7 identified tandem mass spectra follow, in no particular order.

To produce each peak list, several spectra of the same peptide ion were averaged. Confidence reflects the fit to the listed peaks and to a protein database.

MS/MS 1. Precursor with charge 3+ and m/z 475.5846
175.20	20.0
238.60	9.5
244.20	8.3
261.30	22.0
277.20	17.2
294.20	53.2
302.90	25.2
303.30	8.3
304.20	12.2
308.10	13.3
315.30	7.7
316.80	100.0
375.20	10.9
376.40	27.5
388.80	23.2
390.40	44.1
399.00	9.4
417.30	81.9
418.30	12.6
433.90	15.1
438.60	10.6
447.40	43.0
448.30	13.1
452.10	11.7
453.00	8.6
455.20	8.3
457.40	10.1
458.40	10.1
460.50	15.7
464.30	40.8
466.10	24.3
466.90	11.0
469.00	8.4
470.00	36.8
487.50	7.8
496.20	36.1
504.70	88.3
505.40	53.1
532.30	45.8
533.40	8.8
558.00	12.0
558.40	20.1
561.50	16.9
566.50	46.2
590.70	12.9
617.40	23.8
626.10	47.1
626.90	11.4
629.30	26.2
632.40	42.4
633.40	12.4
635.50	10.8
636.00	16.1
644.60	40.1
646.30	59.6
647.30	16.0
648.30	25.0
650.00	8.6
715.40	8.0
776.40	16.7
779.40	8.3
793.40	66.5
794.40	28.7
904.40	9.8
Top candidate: HRPLQFNDIER, 0.99
Mods: none | Explained intensity: 63% | Protein's organism: Schizosaccharomyces pombe
Assignments:
175.20	20.0 [y1]
238.60	9.5 [none]
244.20	8.3 [none]
261.30	22.0 [none]
277.20	17.2 [b2-NH3]
294.20	53.2 [b2]
302.90	25.2 [none]
303.30	8.3 [none]
304.20	12.2 [y2]
308.10	13.3 [none]
315.30	7.7 [none]
316.80	100.0 [b5++]
375.20	10.9 [none]
376.40	27.5 [none]
388.80	23.2 [none]
390.40	44.1 [b6++]
399.00	9.4 [none]
417.30	81.9 [y3]
418.30	12.6 [y3 isotope]
433.90	15.1 [none]
438.60	10.6 [none]
447.40	43.0 [b7++]
448.30	13.1 [none]
452.10	11.7 [none]
453.00	8.6 [none]
455.20	8.3 [none]
457.40	10.1 [none]
458.40	10.1 [none]
460.50	15.7 [none]
464.30	40.8 [none]
466.10	24.3 [none]
466.90	11.0 [none]
469.00	8.4 [none]
470.00	36.8 [parent-H2O+++]
487.50	7.8 [b4-NH3]
496.20	36.1 [none]
504.70	88.3 [b8++]
505.40	53.1 [none]
532.30	45.8 [y4]
533.40	8.8 [y4 isotope]
558.00	12.0 [none]
558.40	20.1 [none]
561.50	16.9 [b9++]
566.50	46.2 [y9++]
590.70	12.9 [none]
617.40	23.8 [none]
626.10	47.1 [b10++]
626.90	11.4 [none]
629.30	26.2 [y5-NH3]
632.40	42.4 [b5]
633.40	12.4 [b5 isotope]
635.50	10.8 [none]
636.00	16.1 [none]
644.60	40.1 [y10++]
646.30	59.6 [y5]
647.30	16.0 [y5 isotope]
648.30	25.0 [none]
650.00	8.6 [none]
715.40	8.0 [none]
776.40	16.7 [y6-NH3]
779.40	8.3 [b6]
793.40	66.5 [y6]
794.40	28.7 [y6 isotope]
904.40	9.8 [y7-NH3]

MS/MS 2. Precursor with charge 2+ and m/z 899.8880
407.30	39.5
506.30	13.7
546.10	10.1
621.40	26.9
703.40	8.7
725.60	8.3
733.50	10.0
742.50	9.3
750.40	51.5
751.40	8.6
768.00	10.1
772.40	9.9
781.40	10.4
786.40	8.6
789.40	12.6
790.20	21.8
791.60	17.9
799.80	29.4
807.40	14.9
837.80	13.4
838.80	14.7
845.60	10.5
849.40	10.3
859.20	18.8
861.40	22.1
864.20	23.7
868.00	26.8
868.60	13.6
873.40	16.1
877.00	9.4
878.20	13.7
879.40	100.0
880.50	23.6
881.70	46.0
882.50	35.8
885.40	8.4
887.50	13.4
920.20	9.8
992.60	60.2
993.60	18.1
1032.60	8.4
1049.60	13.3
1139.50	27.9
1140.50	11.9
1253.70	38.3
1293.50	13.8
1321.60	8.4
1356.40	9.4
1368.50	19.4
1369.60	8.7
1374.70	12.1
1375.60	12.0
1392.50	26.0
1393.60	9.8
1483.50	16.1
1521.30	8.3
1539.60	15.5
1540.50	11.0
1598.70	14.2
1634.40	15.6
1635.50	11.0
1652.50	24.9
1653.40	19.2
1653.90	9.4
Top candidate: AEDDDNM[+15.9949]IEEDVFLK, 0.99
Mods: oxidation on M7 | Explained intensity: 61% | Protein's organism: Schizosaccharomyces pombe
Assignments:
407.30	39.5 [y3]
506.30	13.7 [y4]
546.10	10.1 [b5]
621.40	26.9 [y5]
703.40	8.7 [none]
725.60	8.3 [none]
733.50	10.0 [y12-H2O++ or y6-NH3]
742.50	9.3 [y12++]
750.40	51.5 [y6]
751.40	8.6 [y6 isotope]
768.00	10.1 [none]
772.40	9.9 [none]
781.40	10.4 [none]
786.40	8.6 [none]
789.40	12.6 [none]
790.20	21.8 [b7-NH3]
791.60	17.9 [none]
799.80	29.4 [y13++]
807.40	14.9 [b7]
837.80	13.4 [none]
838.80	14.7 [none]
845.60	10.5 [none]
849.40	10.3 [none]
859.20	18.8 [none]
861.40	22.1 [y7-H2O]
864.20	23.7 [none]
868.00	26.8 [none]
868.60	13.6 [none]
873.40	16.1 [none]
877.00	9.4 [none]
878.20	13.7 [none]
879.40	100.0 [y7]
880.50	23.6 [y7 isotope]
881.70	46.0 [none]
882.50	35.8 [none]
885.40	8.4 [none]
887.50	13.4 [none]
920.20	9.8 [b8]
992.60	60.2 [y8]
993.60	18.1 [y8 isotope]
1032.60	8.4 [none]
1049.60	13.3 [none]
1139.50	27.9 [y9]
1140.50	11.9 [y9 isotope]
1253.70	38.3 [y10]
1293.50	13.8 [b11]
1321.60	8.4 [none]
1356.40	9.4 [none]
1368.50	19.4 [y11]
1369.60	8.7 [y11 isotope]
1374.70	12.1 [none]
1375.60	12.0 [none]
1392.50	26.0 [b12]
1393.60	9.8 [b12 isotope]
1483.50	16.1 [y12]
1521.30	8.3 [none]
1539.60	15.5 [b13]
1540.50	11.0 [b13 isotope]
1598.70	14.2 [y13]
1634.40	15.6 [none]
1635.50	11.0 [none]
1652.50	24.9 [b14]
1653.40	19.2 [b14 isotope]
1653.90	9.4 [none]

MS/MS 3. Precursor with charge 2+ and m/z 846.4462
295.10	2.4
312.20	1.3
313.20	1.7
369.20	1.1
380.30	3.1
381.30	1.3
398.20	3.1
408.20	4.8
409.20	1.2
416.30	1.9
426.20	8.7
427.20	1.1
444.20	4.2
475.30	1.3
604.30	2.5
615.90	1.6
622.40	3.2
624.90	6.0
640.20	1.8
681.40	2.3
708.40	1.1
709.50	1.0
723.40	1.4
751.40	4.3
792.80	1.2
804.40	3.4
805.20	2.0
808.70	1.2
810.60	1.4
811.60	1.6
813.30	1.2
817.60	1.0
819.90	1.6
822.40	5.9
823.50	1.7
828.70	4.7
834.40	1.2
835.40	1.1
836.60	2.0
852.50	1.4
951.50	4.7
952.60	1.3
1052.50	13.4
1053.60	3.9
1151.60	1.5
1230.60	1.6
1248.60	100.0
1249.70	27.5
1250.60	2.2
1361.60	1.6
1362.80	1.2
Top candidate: EGGSIPVTVTFEQSLK, 0.99
Mods: none | Explained intensity: 76% | Protein's organism: Schizosaccharomyces pombe
Assignments:
295.10	2.4 [none]
312.20	1.3 [none]
313.20	1.7 [none]
369.20	1.1 [none]
380.30	3.1 [none]
381.30	1.3 [none]
398.20	3.1 [none]
408.20	4.8 [none]
409.20	1.2 [none]
416.30	1.9 [none]
426.20	8.7 [b5-H2O]
427.20	1.1 [b5-H2O isotope]
444.20	4.2 [b5]
475.30	1.3 [y4]
604.30	2.5 [y5]
615.90	1.6 [none]
622.40	3.2 [b7-H2O]
624.90	6.0 [y11++]
640.20	1.8 [none]
681.40	2.3 [y12++]
708.40	1.1 [none]
709.50	1.0 [none]
723.40	1.4 [none]
751.40	4.3 [y6]
792.80	1.2 [none]
804.40	3.4 [none]
805.20	2.0 [none]
808.70	1.2 [none]
810.60	1.4 [none]
811.60	1.6 [none]
813.30	1.2 [none]
817.60	1.0 [none]
819.90	1.6 [none]
822.40	5.9 [b9-H2O]
823.50	1.7 [b9-H2O isotope]
828.70	4.7 [none]
834.40	1.2 [none]
835.40	1.1 [none]
836.60	2.0 [none]
852.50	1.4 [none]
951.50	4.7 [y8]
952.60	1.3 [y8 isotope]
1052.50	13.4 [y9]
1053.60	3.9 [y9 isotope]
1151.60	1.5 [none]
1230.60	1.6 [none]
1248.60	100.0 [y11]
1249.70	27.5 [y11 isotope]
1250.60	2.2 [none]
1361.60	1.6 [none]
1362.80	1.2 [none]

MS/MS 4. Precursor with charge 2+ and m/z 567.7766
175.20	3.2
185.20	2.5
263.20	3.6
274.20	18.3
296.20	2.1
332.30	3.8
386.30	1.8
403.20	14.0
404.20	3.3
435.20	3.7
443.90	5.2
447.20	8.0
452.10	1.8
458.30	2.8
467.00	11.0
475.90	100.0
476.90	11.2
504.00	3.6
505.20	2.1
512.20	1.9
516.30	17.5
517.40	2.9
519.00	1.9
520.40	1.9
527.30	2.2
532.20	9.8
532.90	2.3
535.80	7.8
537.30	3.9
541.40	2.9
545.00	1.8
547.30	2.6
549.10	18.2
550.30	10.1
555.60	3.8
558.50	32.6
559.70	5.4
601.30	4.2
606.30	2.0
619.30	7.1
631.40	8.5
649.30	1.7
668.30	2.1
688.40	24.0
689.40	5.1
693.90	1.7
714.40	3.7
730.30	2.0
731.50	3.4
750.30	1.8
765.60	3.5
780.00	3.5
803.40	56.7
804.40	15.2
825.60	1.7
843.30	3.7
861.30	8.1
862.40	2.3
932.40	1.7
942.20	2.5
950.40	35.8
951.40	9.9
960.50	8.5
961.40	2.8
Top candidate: ALM[+15.9949]DGDLEVR, 0.99
Mods: oxidation on M3 | Explained intensity: 74% | Protein's organism: Schizosaccharomyces pombe
Assignments:
175.20	3.2 [y1]
185.20	2.5 [b2]
263.20	3.6 [none]
274.20	18.3 [y2]
296.20	2.1 [none]
332.30	3.8 [b3]
386.30	1.8 [none]
403.20	14.0 [y3]
404.20	3.3 [y3 isotope]
435.20	3.7 [none]
443.90	5.2 [none]
447.20	8.0 [b4]
452.10	1.8 [none]
458.30	2.8 [none]
467.00	11.0 [none]
475.90	100.0 [y8++]
476.90	11.2 [none]
504.00	3.6 [none]
505.20	2.1 [none]
512.20	1.9 [none]
516.30	17.5 [y4]
517.40	2.9 [y4 isotope]
519.00	1.9 [none]
520.40	1.9 [none]
527.30	2.2 [none]
532.20	9.8 [y9++]
532.90	2.3 [none]
535.80	7.8 [none]
537.30	3.9 [none]
541.40	2.9 [none]
545.00	1.8 [none]
547.30	2.6 [none]
549.10	18.2 [none]
550.30	10.1 [none]
555.60	3.8 [none]
558.50	32.6 [parent-H2O++]
559.70	5.4 [none]
601.30	4.2 [b6-H2O]
606.30	2.0 [none]
619.30	7.1 [b6]
631.40	8.5 [y5]
649.30	1.7 [none]
668.30	2.1 [none]
688.40	24.0 [y6]
689.40	5.1 [y6 isotope]
693.90	1.7 [none]
714.40	3.7 [b7-H2O]
730.30	2.0 [none]
731.50	3.4 [none]
750.30	1.8 [none]
765.60	3.5 [none]
780.00	3.5 [none]
803.40	56.7 [y7]
804.40	15.2 [y7 isotope]
825.60	1.7 [none]
843.30	3.7 [b8-H2O]
861.30	8.1 [b8]
862.40	2.3 [b8 isotope]
932.40	1.7 [none]
942.20	2.5 [none]
950.40	35.8 [y8]
951.40	9.9 [y8 isotope]
960.50	8.5 [b9]
961.40	2.8 [b9 isotope]

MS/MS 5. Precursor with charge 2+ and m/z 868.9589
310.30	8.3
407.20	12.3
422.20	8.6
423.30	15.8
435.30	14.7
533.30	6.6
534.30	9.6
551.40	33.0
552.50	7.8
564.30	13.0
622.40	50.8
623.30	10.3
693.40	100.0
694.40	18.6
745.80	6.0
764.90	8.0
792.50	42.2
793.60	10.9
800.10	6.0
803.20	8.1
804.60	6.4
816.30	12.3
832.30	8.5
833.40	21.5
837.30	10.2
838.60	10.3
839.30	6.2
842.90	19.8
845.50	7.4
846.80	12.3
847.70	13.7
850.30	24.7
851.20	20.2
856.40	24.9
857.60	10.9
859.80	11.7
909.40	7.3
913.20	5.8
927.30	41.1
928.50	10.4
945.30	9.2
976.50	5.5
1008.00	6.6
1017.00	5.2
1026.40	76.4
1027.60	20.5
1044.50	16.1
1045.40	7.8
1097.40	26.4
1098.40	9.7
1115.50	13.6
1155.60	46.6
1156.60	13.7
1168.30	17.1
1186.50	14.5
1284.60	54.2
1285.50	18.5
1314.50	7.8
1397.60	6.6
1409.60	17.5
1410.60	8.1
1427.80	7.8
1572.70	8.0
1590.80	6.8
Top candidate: EPLIEEYAVAAQIYK, 0.99
Mods: none | Explained intensity: 64% | Protein's organism: Schizosaccharomyces pombe
Assignments:
310.30	8.3 [y2]
407.20	12.3 [none]
422.20	8.6 [none]
423.30	15.8 [y3]
435.30	14.7 [b4-H2O]
533.30	6.6 [y4-H2O]
534.30	9.6 [y4-NH3]
551.40	33.0 [y4]
552.50	7.8 [y4 isotope]
564.30	13.0 [b5-H2O]
622.40	50.8 [y5]
623.30	10.3 [y5 isotope]
693.40	100.0 [y6]
694.40	18.6 [y6 isotope]
745.80	6.0 [none]
764.90	8.0 [none]
792.50	42.2 [y7]
793.60	10.9 [y7 isotope]
800.10	6.0 [none]
803.20	8.1 [none]
804.60	6.4 [y14++]
816.30	12.3 [none]
832.30	8.5 [none]
833.40	21.5 [none]
837.30	10.2 [none]
838.60	10.3 [none]
839.30	6.2 [none]
842.90	19.8 [none]
845.50	7.4 [y8-H2O]
846.80	12.3 [none]
847.70	13.7 [none]
850.30	24.7 [none]
851.20	20.2 [none]
856.40	24.9 [b7-H2O]
857.60	10.9 [b7-H2O isotope]
859.80	11.7 [parent-H2O++]
909.40	7.3 [none]
913.20	5.8 [none]
927.30	41.1 [none]
928.50	10.4 [none]
945.30	9.2 [none]
976.50	5.5 [none]
1008.00	6.6 [none]
1017.00	5.2 [none]
1026.40	76.4 [y9]
1027.60	20.5 [y9 isotope]
1044.50	16.1 [b9]
1045.40	7.8 [b9 isotope]
1097.40	26.4 [none]
1098.40	9.7 [none]
1115.50	13.6 [b10]
1155.60	46.6 [y10]
1156.60	13.7 [y10 isotope]
1168.30	17.1 [none]
1186.50	14.5 [b11]
1284.60	54.2 [y11]
1285.50	18.5 [y11 isotope]
1314.50	7.8 [none]
1397.60	6.6 [y12]
1409.60	17.5 [none]
1410.60	8.1 [none]
1427.80	7.8 [b13]
1572.70	8.0 [b14-H2O]
1590.80	6.8 [none]

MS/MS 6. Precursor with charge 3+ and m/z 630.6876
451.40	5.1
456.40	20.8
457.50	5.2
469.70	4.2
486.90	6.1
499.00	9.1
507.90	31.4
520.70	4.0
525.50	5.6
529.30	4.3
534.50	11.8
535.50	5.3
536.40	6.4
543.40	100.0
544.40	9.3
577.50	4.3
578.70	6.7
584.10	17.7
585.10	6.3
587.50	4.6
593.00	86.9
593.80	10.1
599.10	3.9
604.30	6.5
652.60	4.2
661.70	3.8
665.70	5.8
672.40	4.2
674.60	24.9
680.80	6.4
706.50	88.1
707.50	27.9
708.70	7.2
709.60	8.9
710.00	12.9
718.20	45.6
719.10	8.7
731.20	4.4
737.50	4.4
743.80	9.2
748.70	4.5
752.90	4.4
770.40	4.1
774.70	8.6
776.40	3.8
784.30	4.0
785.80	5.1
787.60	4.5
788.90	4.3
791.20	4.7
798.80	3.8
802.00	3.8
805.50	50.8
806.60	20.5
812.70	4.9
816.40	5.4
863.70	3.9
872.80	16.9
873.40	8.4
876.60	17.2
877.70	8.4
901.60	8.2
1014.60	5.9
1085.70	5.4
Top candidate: FRLDNPSALAVYSPVLK, 0.99
Mods: none | Explained intensity: 73% | Protein's organism: Schizosaccharomyces pombe
Assignments:
451.40	5.1 [b8++]
456.40	20.8 [y4]
457.50	5.2 [y4 isotope]
469.70	4.2 [none]
486.90	6.1 [none]
499.00	9.1 [b9-H2O++]
507.90	31.4 [b9++]
520.70	4.0 [none]
525.50	5.6 [none]
529.30	4.3 [none]
534.50	11.8 [b10-H2O++]
535.50	5.3 [none]
536.40	6.4 [none]
543.40	100.0 [y5]
544.40	9.3 [y5 isotope]
577.50	4.3 [none]
578.70	6.7 [none]
584.10	17.7 [b11-H2O++]
585.10	6.3 [none]
587.50	4.6 [none]
593.00	86.9 [b11++]
593.80	10.1 [none]
599.10	3.9 [none]
604.30	6.5 [none]
652.60	4.2 [none]
661.70	3.8 [none]
665.70	5.8 [none]
672.40	4.2 [none]
674.60	24.9 [b12++]
680.80	6.4 [none]
706.50	88.1 [y6]
707.50	27.9 [y6 isotope]
708.70	7.2 [none]
709.60	8.9 [none]
710.00	12.9 [none]
718.20	45.6 [b13++]
719.10	8.7 [none]
731.20	4.4 [none]
737.50	4.4 [y14++]
743.80	9.2 [none]
748.70	4.5 [none]
752.90	4.4 [none]
770.40	4.1 [none]
774.70	8.6 [none]
776.40	3.8 [none]
784.30	4.0 [none]
785.80	5.1 [none]
787.60	4.5 [none]
788.90	4.3 [none]
791.20	4.7 [none]
798.80	3.8 [none]
802.00	3.8 [none]
805.50	50.8 [y7]
806.60	20.5 [y7 isotope]
812.70	4.9 [none]
816.40	5.4 [none]
863.70	3.9 [none]
872.80	16.9 [b16++]
873.40	8.4 [none]
876.60	17.2 [y8]
877.70	8.4 [y8 isotope]
901.60	8.2 [b8]
1014.60	5.9 [b9]
1085.70	5.4 [b10]

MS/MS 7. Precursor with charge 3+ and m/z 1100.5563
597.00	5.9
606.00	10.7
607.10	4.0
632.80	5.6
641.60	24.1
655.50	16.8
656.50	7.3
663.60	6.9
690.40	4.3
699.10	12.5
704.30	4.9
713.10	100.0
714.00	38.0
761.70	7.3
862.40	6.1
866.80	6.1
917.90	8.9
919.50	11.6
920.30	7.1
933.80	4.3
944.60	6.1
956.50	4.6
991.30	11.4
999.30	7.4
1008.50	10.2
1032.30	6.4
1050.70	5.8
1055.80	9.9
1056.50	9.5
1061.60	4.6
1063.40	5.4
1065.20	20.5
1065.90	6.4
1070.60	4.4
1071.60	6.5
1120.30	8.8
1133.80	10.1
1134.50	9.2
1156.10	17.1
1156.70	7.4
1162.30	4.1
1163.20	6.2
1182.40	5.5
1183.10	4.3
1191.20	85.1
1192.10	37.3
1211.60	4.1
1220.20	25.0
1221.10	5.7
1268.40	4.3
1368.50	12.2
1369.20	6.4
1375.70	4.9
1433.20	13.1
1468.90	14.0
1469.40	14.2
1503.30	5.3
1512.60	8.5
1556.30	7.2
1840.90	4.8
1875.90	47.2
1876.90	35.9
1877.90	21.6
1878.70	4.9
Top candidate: DPNRPILRLYSVPPNTFEEAAGPSLEASSTA, 0.90
Mods: none | Explained intensity: 46% | Protein's organism: Schizosaccharomyces pombe
Assignments:
597.00	5.9 [none]
606.00	10.7 [none]
607.10	4.0 [none]
632.80	5.6 [none]
641.60	24.1 [none]
655.50	16.8 [none]
656.50	7.3 [none]
663.60	6.9 [b11++]
690.40	4.3 [none]
699.10	12.5 [none]
704.30	4.9 [none]
713.10	100.0 [b12++]
714.00	38.0 [none]
761.70	7.3 [b13++]
862.40	6.1 [y9]
866.80	6.1 [none]
917.90	8.9 [b16++]
919.50	11.6 [y10]
920.30	7.1 [none]
933.80	4.3 [none]
944.60	6.1 [b8-H2O]
956.50	4.6 [none]
991.30	11.4 [b17++]
999.30	7.4 [none]
1008.50	10.2 [b28+++]
1032.30	6.4 [none]
1050.70	5.8 [none]
1055.80	9.9 [b18++]
1056.50	9.5 [none]
1061.60	4.6 [y12]
1063.40	5.4 [none]
1065.20	20.5 [none]
1065.90	6.4 [none]
1070.60	4.4 [none]
1071.60	6.5 [none]
1120.30	8.8 [b19++]
1133.80	10.1 [none]
1134.50	9.2 [none]
1156.10	17.1 [none]
1156.70	7.4 [none]
1162.30	4.1 [none]
1163.20	6.2 [none]
1182.40	5.5 [none]
1183.10	4.3 [none]
1191.20	85.1 [b21++]
1192.10	37.3 [none]
1211.60	4.1 [none]
1220.20	25.0 [none]
1221.10	5.7 [none]
1268.40	4.3 [b23++]
1368.50	12.2 [b25++]
1369.20	6.4 [none]
1375.70	4.9 [none]
1433.20	13.1 [b26++]
1468.90	14.0 [none]
1469.40	14.2 [none]
1503.30	5.3 [none]
1512.60	8.5 [none]
1556.30	7.2 [none]
1840.90	4.8 [none]
1875.90	47.2 [y19]
1876.90	35.9 [y19 isotope]
1877.90	21.6 [none]
1878.70	4.9 [none]

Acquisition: The sample comes from Schizosaccharomyces pombe. Fragmentation technique: CID. MS2 resolution: low (0.5 m/z tolerance).